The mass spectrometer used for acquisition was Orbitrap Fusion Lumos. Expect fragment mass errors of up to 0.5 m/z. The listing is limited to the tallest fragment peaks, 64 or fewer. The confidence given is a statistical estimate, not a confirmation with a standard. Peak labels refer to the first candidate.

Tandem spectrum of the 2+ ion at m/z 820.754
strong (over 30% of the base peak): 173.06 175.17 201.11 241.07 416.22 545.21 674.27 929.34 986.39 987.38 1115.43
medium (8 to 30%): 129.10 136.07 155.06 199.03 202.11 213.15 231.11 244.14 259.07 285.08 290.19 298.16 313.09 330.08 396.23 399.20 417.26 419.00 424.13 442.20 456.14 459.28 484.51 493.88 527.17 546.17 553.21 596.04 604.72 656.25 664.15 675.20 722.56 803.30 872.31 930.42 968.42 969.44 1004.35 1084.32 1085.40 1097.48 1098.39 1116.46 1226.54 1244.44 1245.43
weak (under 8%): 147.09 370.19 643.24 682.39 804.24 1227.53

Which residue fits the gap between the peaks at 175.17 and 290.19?
The residue mass of aspartate (D) is 115.03, which matches the gap of 115.02.

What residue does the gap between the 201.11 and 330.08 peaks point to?
That is a gap of 128.97, so it matches glutamate (E) (residue mass 129.04).

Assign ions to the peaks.
175.17: y_1
290.19: y_2
643.24: y_5
656.25: y_11^2
201.11: b_2
330.08: b_3
459.28: b_4
416.22: y_4-H3PO4
674.27: y_6-H3PO4
803.30: y_7-H3PO4
1084.32: y_10-H3PO4
173.06: a_2
545.21: y_5-H3PO4 or a_6
417.26: y_4-H3PO4 M+1
675.20: y_6-H3PO4 M+1
804.24: y_7-H3PO4 M+1
1085.40: y_10-H3PO4 M+1

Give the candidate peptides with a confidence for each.
AEEEGGS(ph)EEEGS(ph)DR
Confidence: 0.99
Other candidates: none